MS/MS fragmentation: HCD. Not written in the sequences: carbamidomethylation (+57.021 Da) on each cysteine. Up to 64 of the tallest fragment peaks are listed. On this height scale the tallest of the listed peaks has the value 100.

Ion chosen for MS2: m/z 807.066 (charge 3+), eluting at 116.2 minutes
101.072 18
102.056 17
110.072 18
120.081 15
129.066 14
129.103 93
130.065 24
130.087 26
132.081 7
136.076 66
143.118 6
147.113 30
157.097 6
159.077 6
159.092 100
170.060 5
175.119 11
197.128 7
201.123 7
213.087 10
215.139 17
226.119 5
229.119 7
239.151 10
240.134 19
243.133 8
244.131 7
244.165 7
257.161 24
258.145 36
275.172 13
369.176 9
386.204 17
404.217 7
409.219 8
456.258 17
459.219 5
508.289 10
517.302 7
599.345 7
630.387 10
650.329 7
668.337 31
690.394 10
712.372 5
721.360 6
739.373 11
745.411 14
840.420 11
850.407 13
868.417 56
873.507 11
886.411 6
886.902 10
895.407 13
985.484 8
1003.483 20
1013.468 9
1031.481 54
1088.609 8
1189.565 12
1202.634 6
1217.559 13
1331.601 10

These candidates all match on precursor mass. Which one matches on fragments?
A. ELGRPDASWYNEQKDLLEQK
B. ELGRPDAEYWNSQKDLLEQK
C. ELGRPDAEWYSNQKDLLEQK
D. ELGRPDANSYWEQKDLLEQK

Result: B, ELGRPDAEYWNSQKDLLEQK. Matched fragment ions of the b and y series: 12 for A, 18 for B, 15 for C and 12 for D.

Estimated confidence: confident, 99%
What each peak is: y1 147.113, y2 275.172, y3 404.217, y4 517.302, y5 630.387, y6 745.411, y7 873.507, y9 1088.609, y10 1202.634, b2 243.133, b4 456.258, b6 668.337, b7 739.373, b8 868.417, b9 1031.481, b10 1217.559, b11 1331.601, b15^2+ 895.407, y1-18 129.103, y1-17 130.087, y2-18 257.161, y2-17 258.145, y3-18 386.204, b6-18 650.329, b7-18 721.360, b8-18 850.407, b9-18 1013.468, b15-18^2+ 886.411, b15-17^2+ 886.902, a1 102.056, a2 215.139, a8 840.420, a9 1003.483, a10 1189.565, internal DL-28 201.123, internal PD 213.087, internal DL 229.119, internal KD 244.131, internal SQKD 459.219, imm. Q 101.072, imm. Y 136.076, imm. W 159.092